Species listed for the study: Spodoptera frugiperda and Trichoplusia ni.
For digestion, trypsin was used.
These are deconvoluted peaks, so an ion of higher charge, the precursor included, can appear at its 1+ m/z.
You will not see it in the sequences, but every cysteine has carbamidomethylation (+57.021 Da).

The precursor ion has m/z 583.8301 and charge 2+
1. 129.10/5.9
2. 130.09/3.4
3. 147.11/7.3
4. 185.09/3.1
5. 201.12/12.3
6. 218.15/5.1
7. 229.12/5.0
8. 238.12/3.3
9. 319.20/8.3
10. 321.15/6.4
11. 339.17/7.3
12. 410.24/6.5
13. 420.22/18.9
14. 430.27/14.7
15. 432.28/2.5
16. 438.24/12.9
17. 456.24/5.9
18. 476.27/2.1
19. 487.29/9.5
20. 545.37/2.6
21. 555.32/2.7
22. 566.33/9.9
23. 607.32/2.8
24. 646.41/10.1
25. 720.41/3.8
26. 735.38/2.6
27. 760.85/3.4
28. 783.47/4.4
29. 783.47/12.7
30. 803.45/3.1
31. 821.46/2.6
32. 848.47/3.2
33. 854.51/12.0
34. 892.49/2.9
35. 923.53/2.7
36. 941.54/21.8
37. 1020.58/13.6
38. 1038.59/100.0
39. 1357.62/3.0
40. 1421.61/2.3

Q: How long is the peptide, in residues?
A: Residues: 12.

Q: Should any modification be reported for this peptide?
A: None.

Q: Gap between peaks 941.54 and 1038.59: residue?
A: The gap comes to 97.05. The residue that fits is proline (P), residue mass 97.05.

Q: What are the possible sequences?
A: GAPSAHTLITAK
Probability: 99%
Alternative assignments: nothing close

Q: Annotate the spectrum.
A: 147.11 is y1, 218.15 is y2, 319.20 is y3, 432.28 is y4, 545.37 is y5, 646.41 is y6, 783.47 is y7, 854.51 is y8, 941.54 is y9, 1038.59 is y10, 555.32 is y11^2, 735.38 is b8, 848.47 is b9, 129.10 is y1-18, 130.09 is y1-17, 201.12 is y2-17, 923.53 is y9-18, 1020.58 is y10-18, 185.09 is internal PS, 607.32 is internal PSAHTL